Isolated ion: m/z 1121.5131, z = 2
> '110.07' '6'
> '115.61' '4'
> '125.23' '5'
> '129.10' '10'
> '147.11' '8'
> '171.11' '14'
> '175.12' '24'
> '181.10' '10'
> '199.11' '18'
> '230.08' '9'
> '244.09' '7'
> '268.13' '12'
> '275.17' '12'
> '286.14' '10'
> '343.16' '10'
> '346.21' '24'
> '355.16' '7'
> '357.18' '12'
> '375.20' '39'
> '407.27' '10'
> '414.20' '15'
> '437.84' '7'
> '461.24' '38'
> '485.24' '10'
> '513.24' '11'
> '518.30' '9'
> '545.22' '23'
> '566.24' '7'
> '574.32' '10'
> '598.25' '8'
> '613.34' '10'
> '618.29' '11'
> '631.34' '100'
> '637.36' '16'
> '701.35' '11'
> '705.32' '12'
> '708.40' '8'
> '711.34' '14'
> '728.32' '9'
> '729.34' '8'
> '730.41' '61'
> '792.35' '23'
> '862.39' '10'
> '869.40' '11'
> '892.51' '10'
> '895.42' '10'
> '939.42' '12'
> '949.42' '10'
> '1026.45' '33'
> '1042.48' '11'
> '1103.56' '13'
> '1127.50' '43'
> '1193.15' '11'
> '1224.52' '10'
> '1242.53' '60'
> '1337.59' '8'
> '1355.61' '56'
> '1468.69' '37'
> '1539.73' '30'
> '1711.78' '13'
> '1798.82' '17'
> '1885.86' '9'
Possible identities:
1. GTPTSSGDALLDTSFSSAGDAER [very high, 99%]
Modifications: none | Molecular formula: C91H144N26O40 | Calculated monoisotopic mass: 2241.0033 Da | Explained intensity: 53% | Backbone bonds with an ion: 16 of 22 | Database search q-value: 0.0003 | Protein match: Phosphatidylserine synthase (Pss, Q9VPD3) | Residues: 9-31 | Order not fixed by the main ion series: G1-T2, P3-T4, G7-D8, A18-D20, A21-E22
Peak labels: 171.11 [int(TP-CO)], 175.12 [y1], 181.10 [int(TP-H2O)], 199.11 [int(TP)], 244.09 [int(GDA)], 268.13 [int(PTS-H2O)], 286.14 [int(PTS)], 357.18 [b4], 375.20 [y3], 513.24 [b6-H2O], 545.22 [int(PTSSGD)], 618.29 [y6], 705.32 [y7], 792.35 [y8], 869.40 [b10-H2O], 939.42 [y9], 1026.45 [y10], 1042.48 [y21++], 1127.50 [y11], 1224.52 [y12-H2O], 1242.53 [y12], 1337.59 [y13-H2O], 1355.61 [y13], 1468.69 [y14], 1539.73 [y15], 1711.78 [y17], 1798.82 [y18], 1885.86 [y19]

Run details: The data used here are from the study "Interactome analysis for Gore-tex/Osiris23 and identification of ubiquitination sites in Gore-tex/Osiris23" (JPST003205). The sample originates from Drosophila melanogaster. The sample was digested using trypsin.